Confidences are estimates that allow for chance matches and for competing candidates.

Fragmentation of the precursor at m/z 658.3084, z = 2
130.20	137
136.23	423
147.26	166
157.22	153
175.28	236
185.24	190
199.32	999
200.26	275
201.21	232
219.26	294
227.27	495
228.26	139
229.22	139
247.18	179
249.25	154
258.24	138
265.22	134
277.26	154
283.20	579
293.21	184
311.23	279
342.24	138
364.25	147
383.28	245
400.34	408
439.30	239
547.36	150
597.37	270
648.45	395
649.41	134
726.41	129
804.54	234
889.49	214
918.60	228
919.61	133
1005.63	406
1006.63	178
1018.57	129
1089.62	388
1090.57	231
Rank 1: M[+15.9949]YSNGVTFPQR (confident)
Modifications: oxidation on M1
Calculated monoisotopic mass: 1314.6027 Da
Mass error: -0.3 ppm
From protein: Hexamerin 70c (Hex70c, A0A8U1C2Y4)
Location: 302-312
Taxon: Apis mellifera
Precursor neutral mass: 1314.602 Da
Peptide ends: one end was not made by the enzyme
Peak identities: y1 at 175.28, y3 at 400.34, y4 at 547.36, y5 at 648.45, y7 at 804.54, y8 at 918.60, y9 at 1005.63, b2 at 311.23, y1-H2O at 157.22, y3-NH3 at 383.28, b2-H2O at 293.21, a2 at 283.20, imm Y at 136.23, y8 13C at 919.61, y9 13C at 1006.63

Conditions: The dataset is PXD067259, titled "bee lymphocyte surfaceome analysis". The sample material stems from Apis mellifera. Digested with trypsin. Data were collected with HCD fragmentation on Orbitrap Exploris 240. Expect fragment mass errors of up to 0.5 m/z.